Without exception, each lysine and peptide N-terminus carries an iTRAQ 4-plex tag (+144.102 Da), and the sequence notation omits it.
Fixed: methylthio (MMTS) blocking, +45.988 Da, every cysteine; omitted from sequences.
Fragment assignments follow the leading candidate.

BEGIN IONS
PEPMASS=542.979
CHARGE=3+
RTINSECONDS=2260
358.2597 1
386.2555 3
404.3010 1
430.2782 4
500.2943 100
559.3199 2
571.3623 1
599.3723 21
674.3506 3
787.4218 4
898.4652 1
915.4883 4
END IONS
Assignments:
y4 430.2782
y5 559.3199
y6 674.3506
y7 787.4218
y8 915.4883
b3 386.2555
b4 500.2943
b5 599.3723
y8-NH3 898.4652
a3 358.2597
Rank 1: AGINVIQIDEAALR
Conf.: 0.99
Modified residues: only the fixed ones
Molecular formula: C68[13C]3H123N20[15N]O22
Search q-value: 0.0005
Organism: Corchorus olitorius
Precursor neutral mass: 1625.915 Da

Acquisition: The sample derives from Corchorus olitorius. The proteins underwent trypsin digestion. These spectra were measured on TripleTOF 6600.